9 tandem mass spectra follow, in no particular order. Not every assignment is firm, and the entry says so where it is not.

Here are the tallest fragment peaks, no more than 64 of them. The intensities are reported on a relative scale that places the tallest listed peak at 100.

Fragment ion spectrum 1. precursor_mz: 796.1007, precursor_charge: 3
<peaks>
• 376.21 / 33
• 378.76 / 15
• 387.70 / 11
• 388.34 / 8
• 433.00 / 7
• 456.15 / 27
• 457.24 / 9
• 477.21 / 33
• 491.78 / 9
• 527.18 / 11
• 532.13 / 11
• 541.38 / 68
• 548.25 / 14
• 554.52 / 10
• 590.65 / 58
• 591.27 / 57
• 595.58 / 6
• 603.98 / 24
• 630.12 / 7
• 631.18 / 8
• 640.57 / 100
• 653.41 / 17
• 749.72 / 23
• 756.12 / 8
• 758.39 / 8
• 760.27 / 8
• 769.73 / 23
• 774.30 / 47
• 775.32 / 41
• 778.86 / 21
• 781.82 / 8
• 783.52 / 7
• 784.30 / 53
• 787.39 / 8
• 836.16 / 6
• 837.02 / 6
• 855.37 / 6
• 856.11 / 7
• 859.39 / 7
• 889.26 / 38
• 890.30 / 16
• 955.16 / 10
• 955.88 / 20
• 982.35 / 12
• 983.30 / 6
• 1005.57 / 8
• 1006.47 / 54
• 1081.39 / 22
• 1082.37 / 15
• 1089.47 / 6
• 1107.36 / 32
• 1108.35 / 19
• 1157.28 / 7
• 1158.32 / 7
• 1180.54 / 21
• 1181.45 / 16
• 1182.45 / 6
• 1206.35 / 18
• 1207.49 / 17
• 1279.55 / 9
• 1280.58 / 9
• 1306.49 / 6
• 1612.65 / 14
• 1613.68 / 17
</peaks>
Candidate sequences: {"[TMT6plex]-IIPGADADVVVW[Dioxidation]DPEATK[TMT6plex]": "90%"}
Peak assignments: 376.21 = y1 +K[TMT6plex], 477.21 = y2 +T, 548.25 = y3 +A, 774.30 = y5 +PE, 387.70 = y5++, 889.26 = y6 +D, 1107.36 = y7 +W[Dioxidation], 1206.35 = y8 +V, 603.98 = y8++, 653.41 = y9++ +V, 760.27 = y11++ +DV, 456.15 = b2 +[TMT6plex]-II, 982.35 = b8, 491.78 = b8++, 1081.39 = b9 +V, 541.38 = b9++, 1180.54 = b10 +V, 590.65 = b10++, 1279.55 = b11 +V, 640.57 = b11++, 749.72 = b12++ +W[Dioxidation], 1612.65 = b13 +D, 855.37 = b14++ +P, 955.88 = b16++ +EA, 1006.47 = b17++ +T, 1089.47 = y7-H2O, 532.13 = b9-H2O++, 631.18 = b11-H2O++, 787.39 = y12-NH3++ or y12-H2O++, 457.24 = b2 M+1, 890.30 = y6 M+1, 983.30 = b8 M+1, 1082.37 = b9 M+1, 1108.35 = y7 M+1, 1181.45 = b10 M+1, 1207.49 = y8 M+1, 1280.58 = b11 M+1, 1613.68 = b13 M+1

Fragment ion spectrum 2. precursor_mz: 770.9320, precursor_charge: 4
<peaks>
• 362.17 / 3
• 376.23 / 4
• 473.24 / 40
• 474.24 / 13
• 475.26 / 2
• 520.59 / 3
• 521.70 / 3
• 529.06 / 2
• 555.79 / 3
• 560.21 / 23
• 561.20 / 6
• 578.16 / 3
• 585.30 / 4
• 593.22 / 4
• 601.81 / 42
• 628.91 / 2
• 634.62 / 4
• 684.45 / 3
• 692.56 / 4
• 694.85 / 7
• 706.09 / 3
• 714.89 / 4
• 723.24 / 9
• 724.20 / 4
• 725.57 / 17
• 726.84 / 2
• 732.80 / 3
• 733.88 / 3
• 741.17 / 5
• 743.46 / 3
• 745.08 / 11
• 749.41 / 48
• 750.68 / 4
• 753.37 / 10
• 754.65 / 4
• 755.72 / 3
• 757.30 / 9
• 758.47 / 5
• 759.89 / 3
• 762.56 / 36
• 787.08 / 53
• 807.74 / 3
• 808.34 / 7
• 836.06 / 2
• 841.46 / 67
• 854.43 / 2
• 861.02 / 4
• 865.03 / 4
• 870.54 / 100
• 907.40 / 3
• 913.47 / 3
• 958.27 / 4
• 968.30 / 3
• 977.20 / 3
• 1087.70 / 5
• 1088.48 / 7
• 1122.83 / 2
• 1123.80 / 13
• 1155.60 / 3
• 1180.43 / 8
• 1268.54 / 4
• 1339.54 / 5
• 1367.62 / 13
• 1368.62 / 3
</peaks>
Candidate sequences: unassigned

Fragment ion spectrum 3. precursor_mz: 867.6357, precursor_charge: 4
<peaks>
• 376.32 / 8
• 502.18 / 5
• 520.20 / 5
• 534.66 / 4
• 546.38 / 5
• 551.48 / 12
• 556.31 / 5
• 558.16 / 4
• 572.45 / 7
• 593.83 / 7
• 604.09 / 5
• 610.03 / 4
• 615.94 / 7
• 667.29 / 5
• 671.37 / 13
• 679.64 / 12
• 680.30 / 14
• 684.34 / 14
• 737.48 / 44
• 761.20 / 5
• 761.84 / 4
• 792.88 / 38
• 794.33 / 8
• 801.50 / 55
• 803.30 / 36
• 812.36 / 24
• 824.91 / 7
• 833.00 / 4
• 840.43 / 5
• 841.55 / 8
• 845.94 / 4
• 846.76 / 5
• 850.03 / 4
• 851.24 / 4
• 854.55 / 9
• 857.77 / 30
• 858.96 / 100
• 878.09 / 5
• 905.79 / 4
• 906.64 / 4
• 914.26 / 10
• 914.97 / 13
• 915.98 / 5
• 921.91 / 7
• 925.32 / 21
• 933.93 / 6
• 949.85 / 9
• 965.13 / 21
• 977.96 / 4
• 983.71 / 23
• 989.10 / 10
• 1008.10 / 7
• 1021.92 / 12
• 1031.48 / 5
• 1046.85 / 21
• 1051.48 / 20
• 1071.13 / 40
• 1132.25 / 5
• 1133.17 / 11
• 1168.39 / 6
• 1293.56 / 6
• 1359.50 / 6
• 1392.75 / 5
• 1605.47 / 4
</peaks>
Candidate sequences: {"QEFDTMEDHAGDYTLLQDQEGDMDHGLK[TMT6plex]": "99%"}
Peak assignments: 376.32 = y1 +K[TMT6plex], 546.38 = y3 +GL, 551.48 = y8++, 615.94 = y9++ +E, 737.48 = y11++ +DQ, 801.50 = y12++ +Q, 914.26 = y14++ +LL, 965.13 = y15++ +T, 1168.39 = y19++, 824.91 = y20+++ +H, 949.85 = y23+++ +MED, 983.71 = y24+++ +T, 1021.92 = y25+++ +D, 1071.13 = y26+++ +F, 520.20 = b4, 933.93 = b16++, 502.18 = b4-H2O, 1359.50 = b12-NH3, 989.10 = b17-H2O++, 925.32 = b16-H2O++ or b16-NH3++

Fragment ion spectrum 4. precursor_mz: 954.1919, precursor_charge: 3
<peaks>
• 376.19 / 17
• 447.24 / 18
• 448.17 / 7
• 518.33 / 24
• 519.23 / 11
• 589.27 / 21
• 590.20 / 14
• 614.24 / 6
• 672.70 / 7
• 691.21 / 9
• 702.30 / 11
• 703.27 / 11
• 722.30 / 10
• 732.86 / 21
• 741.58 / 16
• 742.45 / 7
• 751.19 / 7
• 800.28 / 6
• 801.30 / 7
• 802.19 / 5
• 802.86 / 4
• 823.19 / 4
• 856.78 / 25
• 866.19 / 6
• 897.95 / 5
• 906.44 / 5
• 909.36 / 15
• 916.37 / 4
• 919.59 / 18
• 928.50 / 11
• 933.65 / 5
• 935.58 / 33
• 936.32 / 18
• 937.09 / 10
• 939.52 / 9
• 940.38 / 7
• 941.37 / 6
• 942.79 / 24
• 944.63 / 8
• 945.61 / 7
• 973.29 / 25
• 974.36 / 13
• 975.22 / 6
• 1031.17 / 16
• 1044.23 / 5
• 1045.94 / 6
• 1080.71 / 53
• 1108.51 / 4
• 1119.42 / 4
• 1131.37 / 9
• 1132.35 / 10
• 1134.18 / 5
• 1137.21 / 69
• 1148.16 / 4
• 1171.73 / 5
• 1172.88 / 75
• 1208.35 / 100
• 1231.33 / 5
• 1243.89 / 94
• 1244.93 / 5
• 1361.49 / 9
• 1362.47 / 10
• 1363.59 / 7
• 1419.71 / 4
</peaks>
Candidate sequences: {"[TMT6plex]-TH[Oxidation]C[Carbamidomethyl]PIYLVNVSSISAGDVIAAAK[TMT6plex]": "40%", "[TMT6plex]-THC[Carbamidomethyl]P[Oxidation]IYLVNVSSISAGDVIAAAK[TMT6plex]": "30%"}
These differ only in where the modification sits.
Peak assignments under the best match: 376.19 = y1 +K[TMT6plex], 447.24 = y2 +A, 518.33 = y3 +A, 589.27 = y4 +A, 702.30 = y5 +I, 801.30 = y6 +V, 916.37 = y7 +D, 1131.37 = y10 +SAG, 866.19 = y16++, 722.30 = b10++, 909.36 = b14++, 944.63 = b15++ +A, 935.58 = b15-H2O++, 973.29 = b16++ or y8, 448.17 = y2 M+1, 519.23 = y3 M+1

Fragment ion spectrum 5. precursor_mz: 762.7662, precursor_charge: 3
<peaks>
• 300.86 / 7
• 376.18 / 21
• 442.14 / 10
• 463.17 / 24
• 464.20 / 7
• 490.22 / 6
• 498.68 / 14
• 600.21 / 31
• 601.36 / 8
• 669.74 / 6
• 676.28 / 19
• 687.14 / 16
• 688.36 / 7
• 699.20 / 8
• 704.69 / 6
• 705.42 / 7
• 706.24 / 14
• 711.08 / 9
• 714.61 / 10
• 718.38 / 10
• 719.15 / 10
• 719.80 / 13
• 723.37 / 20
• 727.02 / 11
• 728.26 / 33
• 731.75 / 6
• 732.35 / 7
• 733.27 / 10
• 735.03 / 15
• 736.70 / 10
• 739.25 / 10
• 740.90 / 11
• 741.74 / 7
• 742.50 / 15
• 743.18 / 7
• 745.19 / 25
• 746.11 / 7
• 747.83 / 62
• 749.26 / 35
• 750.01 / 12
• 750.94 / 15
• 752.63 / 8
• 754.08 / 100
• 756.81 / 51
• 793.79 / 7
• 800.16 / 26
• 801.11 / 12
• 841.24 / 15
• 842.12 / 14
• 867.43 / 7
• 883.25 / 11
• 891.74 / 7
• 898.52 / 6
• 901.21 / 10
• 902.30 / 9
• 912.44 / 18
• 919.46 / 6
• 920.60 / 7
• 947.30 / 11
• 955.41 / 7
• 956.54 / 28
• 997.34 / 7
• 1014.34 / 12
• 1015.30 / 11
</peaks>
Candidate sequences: {"[TMT6plex]-DNIDITLQW[Trp->Kynurenin]LIQHSK[TMT6plex]": "85%"}
Peak assignments: 376.18 = y1 +K[TMT6plex], 463.17 = y2 +S, 600.21 = y3 +H, 728.26 = y4 +Q, 841.24 = y5 +I, 687.14 = b4, 1014.34 = b7 +ITL, 723.37 = b10++ +QW[Trp->Kynurenin]L, 912.44 = b13++ +IQH, 997.34 = b7-NH3, 498.68 = b7-H2O++, 800.16 = y11++ or b5, 756.81 = parent-H2O+++, 464.20 = y2 M+1, 601.36 = y3 M+1

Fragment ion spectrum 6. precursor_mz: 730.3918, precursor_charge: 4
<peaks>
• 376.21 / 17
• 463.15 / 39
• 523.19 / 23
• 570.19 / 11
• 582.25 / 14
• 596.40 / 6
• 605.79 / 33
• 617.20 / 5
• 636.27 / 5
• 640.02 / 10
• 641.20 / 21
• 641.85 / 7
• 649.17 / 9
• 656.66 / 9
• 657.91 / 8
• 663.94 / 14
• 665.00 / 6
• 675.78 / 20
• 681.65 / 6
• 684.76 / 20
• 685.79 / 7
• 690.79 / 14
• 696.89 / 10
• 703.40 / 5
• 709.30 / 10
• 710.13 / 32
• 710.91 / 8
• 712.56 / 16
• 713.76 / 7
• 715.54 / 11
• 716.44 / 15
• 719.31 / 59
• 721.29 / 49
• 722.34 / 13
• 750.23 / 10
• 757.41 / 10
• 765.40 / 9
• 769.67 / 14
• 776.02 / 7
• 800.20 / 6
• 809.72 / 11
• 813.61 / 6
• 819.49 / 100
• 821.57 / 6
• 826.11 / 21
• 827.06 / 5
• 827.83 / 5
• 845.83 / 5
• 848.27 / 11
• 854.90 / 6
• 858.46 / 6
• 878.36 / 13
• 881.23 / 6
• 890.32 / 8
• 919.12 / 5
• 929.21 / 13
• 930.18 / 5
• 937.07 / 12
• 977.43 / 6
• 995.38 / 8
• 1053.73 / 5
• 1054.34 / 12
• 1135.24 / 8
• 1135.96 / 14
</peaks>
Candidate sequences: {"[TMT6plex]-GPLVFGEPIAASLGTDGTH[Carbamidomethyl]YWSK[TMT6plex]": "65%"}
Peak assignments: 376.21 = y1 +K[TMT6plex], 463.15 = y2 +S, 649.17 = y3 +W, 690.79 = y9++, 719.31 = y10++ +G, 776.02 = y11++ +L, 819.49 = y12++ +S, 854.90 = y13++ +A, 890.32 = y14++ +A, 995.38 = y16++ +PI, 596.40 = b4, 800.20 = b6 +FG, 605.79 = b10++, 641.20 = b11++ +A, 684.76 = b12++ +S, 1054.34 = b19++, 1135.96 = b20++ +Y, 675.78 = b12-H2O++, 570.19 = y13+++ or b9++, 878.36 = b16++ or y22+++

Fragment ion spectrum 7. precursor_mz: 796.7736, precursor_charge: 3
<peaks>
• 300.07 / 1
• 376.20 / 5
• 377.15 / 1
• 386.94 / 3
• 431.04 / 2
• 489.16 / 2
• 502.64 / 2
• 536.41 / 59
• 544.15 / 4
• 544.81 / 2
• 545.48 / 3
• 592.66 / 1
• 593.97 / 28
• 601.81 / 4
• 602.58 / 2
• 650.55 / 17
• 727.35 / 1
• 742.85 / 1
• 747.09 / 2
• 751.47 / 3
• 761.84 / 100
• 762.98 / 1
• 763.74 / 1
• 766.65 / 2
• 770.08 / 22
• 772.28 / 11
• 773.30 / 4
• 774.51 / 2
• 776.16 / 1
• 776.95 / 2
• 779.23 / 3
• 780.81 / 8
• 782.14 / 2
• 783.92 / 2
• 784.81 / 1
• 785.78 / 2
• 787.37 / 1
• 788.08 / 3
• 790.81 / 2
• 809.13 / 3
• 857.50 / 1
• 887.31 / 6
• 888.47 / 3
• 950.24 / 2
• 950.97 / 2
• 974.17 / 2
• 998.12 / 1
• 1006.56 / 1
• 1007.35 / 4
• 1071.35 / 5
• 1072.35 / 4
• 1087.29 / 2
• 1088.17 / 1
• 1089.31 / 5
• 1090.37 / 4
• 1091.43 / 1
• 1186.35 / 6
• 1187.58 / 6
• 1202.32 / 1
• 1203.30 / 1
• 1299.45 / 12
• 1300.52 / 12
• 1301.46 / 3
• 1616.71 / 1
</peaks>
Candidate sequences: {"[TMT6plex]-IAVGSDSDLVIW[Oxidation]DPDALK[TMT6plex]": "90%"}
Peak assignments: 376.20 = y1 +K[TMT6plex], 489.16 = y2 +L, 887.31 = y6, 1089.31 = y7 +W[Oxidation], 601.81 = y8++ +I, 1087.29 = b9, 544.15 = b9++, 1186.35 = b10 +V, 593.97 = b10++, 1299.45 = b11 +I, 650.55 = b11++, 751.47 = b12++ +W[Oxidation], 1071.35 = y7-H2O, 772.28 = y5 or b6, 377.15 = y1 M+1, 888.47 = y6 M+1, 1088.17 = b9 M+1, 1090.37 = y7 M+1

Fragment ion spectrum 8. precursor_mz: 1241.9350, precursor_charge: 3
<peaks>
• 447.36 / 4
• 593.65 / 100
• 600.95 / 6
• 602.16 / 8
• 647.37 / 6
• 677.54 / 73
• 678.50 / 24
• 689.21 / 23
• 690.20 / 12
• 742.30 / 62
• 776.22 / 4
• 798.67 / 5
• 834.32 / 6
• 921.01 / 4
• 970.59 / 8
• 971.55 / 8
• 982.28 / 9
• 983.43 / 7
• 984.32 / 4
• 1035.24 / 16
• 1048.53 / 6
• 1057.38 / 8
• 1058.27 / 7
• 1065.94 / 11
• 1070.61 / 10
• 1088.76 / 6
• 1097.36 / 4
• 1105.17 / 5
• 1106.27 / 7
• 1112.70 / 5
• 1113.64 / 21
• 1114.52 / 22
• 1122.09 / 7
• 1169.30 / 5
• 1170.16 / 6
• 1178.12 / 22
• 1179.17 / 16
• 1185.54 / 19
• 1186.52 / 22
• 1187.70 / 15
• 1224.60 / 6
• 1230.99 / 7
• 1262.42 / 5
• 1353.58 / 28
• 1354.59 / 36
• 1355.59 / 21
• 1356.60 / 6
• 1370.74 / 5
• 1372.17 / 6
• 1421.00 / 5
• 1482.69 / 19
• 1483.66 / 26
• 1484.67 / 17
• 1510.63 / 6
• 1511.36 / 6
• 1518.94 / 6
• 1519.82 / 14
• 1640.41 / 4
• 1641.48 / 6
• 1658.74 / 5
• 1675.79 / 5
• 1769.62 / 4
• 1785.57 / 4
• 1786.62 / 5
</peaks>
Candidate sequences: unidentified

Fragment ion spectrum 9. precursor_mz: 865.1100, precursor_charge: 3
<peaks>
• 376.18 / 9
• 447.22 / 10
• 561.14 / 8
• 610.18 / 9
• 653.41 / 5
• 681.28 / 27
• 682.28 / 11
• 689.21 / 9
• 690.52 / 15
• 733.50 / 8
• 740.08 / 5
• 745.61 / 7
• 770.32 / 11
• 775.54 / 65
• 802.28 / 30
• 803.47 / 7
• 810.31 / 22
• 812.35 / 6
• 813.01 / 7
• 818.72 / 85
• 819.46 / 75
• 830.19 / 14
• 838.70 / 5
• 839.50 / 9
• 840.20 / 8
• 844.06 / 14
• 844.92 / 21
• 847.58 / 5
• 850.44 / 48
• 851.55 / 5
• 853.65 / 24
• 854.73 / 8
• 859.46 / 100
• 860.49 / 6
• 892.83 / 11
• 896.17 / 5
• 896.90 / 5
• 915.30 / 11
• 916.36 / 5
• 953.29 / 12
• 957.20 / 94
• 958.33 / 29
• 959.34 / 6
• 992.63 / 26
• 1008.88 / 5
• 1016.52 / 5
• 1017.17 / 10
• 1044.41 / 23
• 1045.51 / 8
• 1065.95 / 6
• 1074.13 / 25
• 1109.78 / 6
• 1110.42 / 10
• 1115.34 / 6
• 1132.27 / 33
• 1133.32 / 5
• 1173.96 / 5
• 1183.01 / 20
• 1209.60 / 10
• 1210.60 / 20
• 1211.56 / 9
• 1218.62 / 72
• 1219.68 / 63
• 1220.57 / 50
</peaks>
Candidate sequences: {"[TMT6plex]-TTEQLIEAVNNGDFEAYAK[TMT6plex] with a sodium ion in place of a proton (+21.982 Da); the site is not settled": "90%"}
Peak assignments: 376.18 = y1 +K[TMT6plex], 447.22 = y2 +A, 610.18 = y3 +Y, 681.28 = y4 +A, 810.31 = y5 +E, 690.52 = y10++, 775.54 = y12++ +AV, 840.20 = y13++ +E, 896.17 = y14++ +I, 953.29 = y15++ +L, 1017.17 = y16++ +Q, 1132.27 = y18++ +TE, 561.14 = b3 +[TMT6plex]-TTE, 689.21 = b4 +Q, 802.28 = b5 +L, 915.30 = b6 +I, 1044.41 = b7 +E, 1115.34 = b8 +A, 818.72 = b13++, 892.83 = b14++ +F, 992.63 = b16++ +EA, 1074.13 = b17++ +Y, 957.20 = b15++ or y6, 682.28 = y4 M+1, 803.47 = b5 M+1, 916.36 = b6 M+1, 1045.51 = b7 M+1

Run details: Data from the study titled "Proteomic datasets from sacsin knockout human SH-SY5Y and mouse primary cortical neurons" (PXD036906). Derived from Mus musculus. The digesting enzyme was trypsin. Fragmentation type: CID. Fragment masses are of low resolution, good to about 0.5 m/z.